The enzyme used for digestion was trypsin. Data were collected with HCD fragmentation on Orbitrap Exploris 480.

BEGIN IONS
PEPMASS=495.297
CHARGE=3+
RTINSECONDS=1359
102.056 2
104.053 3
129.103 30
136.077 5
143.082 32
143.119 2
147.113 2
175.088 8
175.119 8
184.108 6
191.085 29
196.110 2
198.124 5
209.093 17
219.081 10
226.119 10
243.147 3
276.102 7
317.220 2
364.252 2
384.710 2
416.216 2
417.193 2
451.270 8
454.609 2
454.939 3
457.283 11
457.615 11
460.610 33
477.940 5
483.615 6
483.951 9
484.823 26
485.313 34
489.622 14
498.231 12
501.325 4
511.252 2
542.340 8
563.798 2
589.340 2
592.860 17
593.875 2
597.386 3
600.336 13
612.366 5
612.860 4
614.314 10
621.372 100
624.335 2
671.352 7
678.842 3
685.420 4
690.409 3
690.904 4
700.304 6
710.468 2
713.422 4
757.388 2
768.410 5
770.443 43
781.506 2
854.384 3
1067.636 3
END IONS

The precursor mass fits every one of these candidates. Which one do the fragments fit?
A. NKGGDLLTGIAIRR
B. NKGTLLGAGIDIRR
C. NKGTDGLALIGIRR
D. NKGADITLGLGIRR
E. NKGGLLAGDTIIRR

(C)
Ion types: b and y; matched: 5 for A, 6 for B, 10 for C, 6 for D and 6 for E.

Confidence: 99%
Fragment assignments:
y(1)+ 175.119
b(2)-NH3+ 226.119
b(2)+ 243.147
y(6)++ 364.252
y(13)+++ 457.283
y(13)+++ M+1 457.615
y(9)++ 484.823
parent-NH3+++ 489.622
b(5)-H2O+ 498.231
y(4)+ 501.325
y(10)++ 542.340
y(11)++ 592.860
y(5)-NH3+ 597.386
y(12)-H2O++ 612.366
y(12)-NH3++ 612.860
y(12)++ 621.372
y(13)++ 685.420
y(6)-NH3+ 710.468
b(8)+ 757.388
y(7)-NH3+ 781.506